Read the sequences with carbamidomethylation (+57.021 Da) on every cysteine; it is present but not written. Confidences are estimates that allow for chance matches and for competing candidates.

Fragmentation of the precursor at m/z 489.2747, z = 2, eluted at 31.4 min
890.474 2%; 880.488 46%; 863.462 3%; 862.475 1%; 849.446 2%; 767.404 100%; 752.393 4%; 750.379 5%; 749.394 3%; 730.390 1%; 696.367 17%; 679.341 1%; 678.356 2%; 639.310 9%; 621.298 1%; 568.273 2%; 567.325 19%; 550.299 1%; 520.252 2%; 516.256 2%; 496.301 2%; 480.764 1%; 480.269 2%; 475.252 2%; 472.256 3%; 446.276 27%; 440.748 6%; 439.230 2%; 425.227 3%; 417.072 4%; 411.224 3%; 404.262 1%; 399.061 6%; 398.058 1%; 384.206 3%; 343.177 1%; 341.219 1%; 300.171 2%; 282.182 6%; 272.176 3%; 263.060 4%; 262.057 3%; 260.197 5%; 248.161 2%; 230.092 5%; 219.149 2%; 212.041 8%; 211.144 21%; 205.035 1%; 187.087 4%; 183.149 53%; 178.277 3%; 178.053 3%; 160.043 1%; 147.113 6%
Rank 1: PLAEYRTK
How sure: confident
Molecular formula: C44H72N12O13
Calculated monoisotopic mass: 976.5342 Da
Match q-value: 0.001
Precursor neutral mass: 976.535 Da
Peptide ends: one end was not made by the enzyme
Annotated peaks:
m/z 147.11: y1
m/z 248.16: y2
m/z 404.26: y3
m/z 567.33: y4
m/z 696.37: y5
m/z 767.40: y6
m/z 384.21: y6^2
m/z 880.49: y7
m/z 440.75: y7^2
m/z 211.14: b2
m/z 282.18: b3
m/z 411.22: b4
m/z 730.39: b6
m/z 550.30: y4-17
m/z 678.36: y5-18
m/z 679.34: y5-17
m/z 749.39: y6-18
m/z 750.38: y6-17
m/z 862.48: y7-18
m/z 863.46: y7-17
m/z 183.15: a2
m/z 480.27: precursor-18^2
m/z 480.76: precursor-17^2
m/z 520.25: int. AEYR

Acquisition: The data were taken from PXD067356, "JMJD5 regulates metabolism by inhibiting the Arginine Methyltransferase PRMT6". The study covers Homo sapiens and Mus musculus. The sample: genotype: JMJD5 catalytically dead mutant. The proteins underwent trypsin digestion. Run on Orbitrap Fusion Lumos, fragmented with HCD.